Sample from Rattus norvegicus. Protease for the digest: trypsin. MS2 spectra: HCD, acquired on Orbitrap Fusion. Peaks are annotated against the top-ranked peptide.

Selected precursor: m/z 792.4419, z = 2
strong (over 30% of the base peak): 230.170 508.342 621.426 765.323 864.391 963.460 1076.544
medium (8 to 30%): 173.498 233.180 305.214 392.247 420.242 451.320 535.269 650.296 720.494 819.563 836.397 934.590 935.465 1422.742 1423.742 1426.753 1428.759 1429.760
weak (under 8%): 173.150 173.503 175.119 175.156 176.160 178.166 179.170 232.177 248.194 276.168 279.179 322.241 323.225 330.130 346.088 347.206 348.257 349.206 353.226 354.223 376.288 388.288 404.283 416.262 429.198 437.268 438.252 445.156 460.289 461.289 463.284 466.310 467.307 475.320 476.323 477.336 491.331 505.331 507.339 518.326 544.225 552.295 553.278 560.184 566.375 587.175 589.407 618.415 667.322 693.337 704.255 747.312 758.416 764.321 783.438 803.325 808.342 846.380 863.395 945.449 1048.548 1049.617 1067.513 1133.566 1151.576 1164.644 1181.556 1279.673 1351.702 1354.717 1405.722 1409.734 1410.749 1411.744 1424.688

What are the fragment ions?
451.320 y1 +K[TMTpro] | 508.342 y2 +G | 621.426 y3 +I | 720.494 y4 +V | 819.563 y5 +V | 934.590 y6 +D | 1049.617 y7 +D | 1164.644 y8 +D | 420.242 b1 +[TMTpro]-D | 535.269 b2 +D | 650.296 b3 +D | 765.323 b4 +D | 864.391 b5 +V | 963.460 b6 +V | 1076.544 b7 +I | 1133.566 b8 +G | 747.312 b4-H2O | 846.380 b5-H2O | 945.449 b6-H2O | 392.247 a1 | 836.397 a5 | 935.465 a6 | 1048.548 a7 | 783.438 prec-H2O^2 | 330.130 internal DDV | 346.088 internal DDD | 429.198 internal DDVV | 445.156 internal DDDV | 305.214 whole tag

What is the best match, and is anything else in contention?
{"[TMTpro]-DDDDVVIGK[TMTpro]": 0.99}

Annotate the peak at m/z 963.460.
m/z 963.460 is identified as b6, representing the first 6 residues (DDDDVV), charge 1+.